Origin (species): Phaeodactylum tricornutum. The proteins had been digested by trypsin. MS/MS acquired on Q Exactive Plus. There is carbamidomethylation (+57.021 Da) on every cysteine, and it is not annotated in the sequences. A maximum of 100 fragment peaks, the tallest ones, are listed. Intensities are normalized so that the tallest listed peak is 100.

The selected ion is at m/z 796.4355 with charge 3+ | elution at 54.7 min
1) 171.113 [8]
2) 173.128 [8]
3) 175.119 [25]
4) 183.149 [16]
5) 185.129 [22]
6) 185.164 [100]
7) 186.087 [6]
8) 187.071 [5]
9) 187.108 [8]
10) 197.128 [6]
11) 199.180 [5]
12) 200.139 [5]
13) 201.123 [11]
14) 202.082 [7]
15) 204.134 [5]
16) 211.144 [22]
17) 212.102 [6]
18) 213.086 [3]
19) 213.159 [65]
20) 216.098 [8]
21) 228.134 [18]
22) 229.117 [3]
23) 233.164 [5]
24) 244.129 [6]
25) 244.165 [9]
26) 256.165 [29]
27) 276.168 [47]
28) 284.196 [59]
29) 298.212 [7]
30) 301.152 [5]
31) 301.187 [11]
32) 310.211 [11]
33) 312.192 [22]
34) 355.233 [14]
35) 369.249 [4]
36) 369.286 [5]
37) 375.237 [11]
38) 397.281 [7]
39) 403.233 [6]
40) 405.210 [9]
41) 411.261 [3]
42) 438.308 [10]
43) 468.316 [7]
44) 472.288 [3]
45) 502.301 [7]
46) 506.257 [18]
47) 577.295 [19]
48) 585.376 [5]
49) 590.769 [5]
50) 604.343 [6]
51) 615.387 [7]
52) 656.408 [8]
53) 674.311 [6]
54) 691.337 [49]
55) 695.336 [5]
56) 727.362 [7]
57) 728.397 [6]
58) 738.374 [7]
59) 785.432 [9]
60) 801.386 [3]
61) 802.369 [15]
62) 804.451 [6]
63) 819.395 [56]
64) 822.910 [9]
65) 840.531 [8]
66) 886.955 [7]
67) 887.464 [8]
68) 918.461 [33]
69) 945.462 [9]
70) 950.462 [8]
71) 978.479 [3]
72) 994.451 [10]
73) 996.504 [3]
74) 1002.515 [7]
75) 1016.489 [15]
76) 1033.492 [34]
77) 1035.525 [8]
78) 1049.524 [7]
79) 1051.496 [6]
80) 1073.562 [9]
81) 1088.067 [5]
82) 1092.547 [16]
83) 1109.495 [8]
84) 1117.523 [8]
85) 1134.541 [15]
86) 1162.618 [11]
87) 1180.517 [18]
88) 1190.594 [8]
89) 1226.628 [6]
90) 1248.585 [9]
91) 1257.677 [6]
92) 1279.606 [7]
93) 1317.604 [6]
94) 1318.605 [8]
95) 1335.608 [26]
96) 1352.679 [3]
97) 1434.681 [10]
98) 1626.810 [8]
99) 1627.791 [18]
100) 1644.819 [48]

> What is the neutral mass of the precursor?
2386.285 Da, the result of (m/z minus 1.00728) times 3.

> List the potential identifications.
VIALAFKPLVSNTDVQNATETR - almost certain, 99%

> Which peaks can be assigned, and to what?
y1 at 175.119, y2 at 276.168, y3 at 405.210, y4 at 506.257, y5 at 577.295, y6 at 691.337, y7 at 819.395, y8 at 918.461, y9 at 1033.492, y10 at 1134.541, y11 at 1248.585, y12 at 1335.608, y13 at 1434.681, y15 at 1644.819, y15²⁺ at 822.910, y16²⁺ at 886.955, y20²⁺ at 1088.067, b2 at 213.159, b3 at 284.196, b4 at 397.281, b5 at 468.316, b6 at 615.387, b8 at 840.531, y6-NH3 at 674.311, y7-H2O at 801.386, y7-NH3 at 802.369, y10-NH3 at 1117.523, y12-H2O at 1317.604, y12-NH3 at 1318.605, y15-H2O at 1626.810, y15-NH3 at 1627.791, a2 at 185.164, a4 at 369.286, PL-CO internal at 183.149, IA internal at 185.129, NA internal at 186.087, VS internal at 187.108, VQ-CO internal at 200.139, SN internal at 202.082, PL internal at 211.144, NT internal at 216.098, VQ internal at 228.134, ALA internal at 256.165, IAL internal at 298.212, VSN internal at 301.152, PLV internal at 310.211, IALA internal at 369.249, ALAF internal at 403.233, KPLV internal at 438.308, y16²⁺ iso1 at 887.464

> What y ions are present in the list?
y1, y2, y3, y4, y5, y6, y7, y8, y9, y10, y11, y12, y13, y15, y16 and y20.

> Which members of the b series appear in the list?
b2, b3, b4, b5, b6 and b8.